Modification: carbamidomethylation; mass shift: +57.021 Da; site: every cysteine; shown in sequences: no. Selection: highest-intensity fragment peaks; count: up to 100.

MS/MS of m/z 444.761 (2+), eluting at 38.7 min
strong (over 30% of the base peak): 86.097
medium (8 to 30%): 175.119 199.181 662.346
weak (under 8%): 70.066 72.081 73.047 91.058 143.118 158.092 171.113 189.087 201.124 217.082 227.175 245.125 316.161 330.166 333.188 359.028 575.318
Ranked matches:
* LLSEIASR: 0.99
Modified residues: none | Elemental formula: C38H69N11O13 | Measured neutral mass: 887.507 Da | Stretches of unproven order: E4-I5, A6-S7
Peaks accounted for:
86.10: imm. L/I
158.09: y1-NH3
175.12: y1
189.09: int. SE-CO
199.18: a2
201.12: int. LS
217.08: int. SE
227.18: b2
245.13: y2-NH3
316.16: y3-NH3
330.17: int. LSE
333.19: y3
575.32: y5
662.35: y6

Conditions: Sample source (organism): Microbacterium sp. LEw-1055. Sample details: strain: Viu22. Proteins were proteolysed with trypsin. Measured on Q Exactive HF.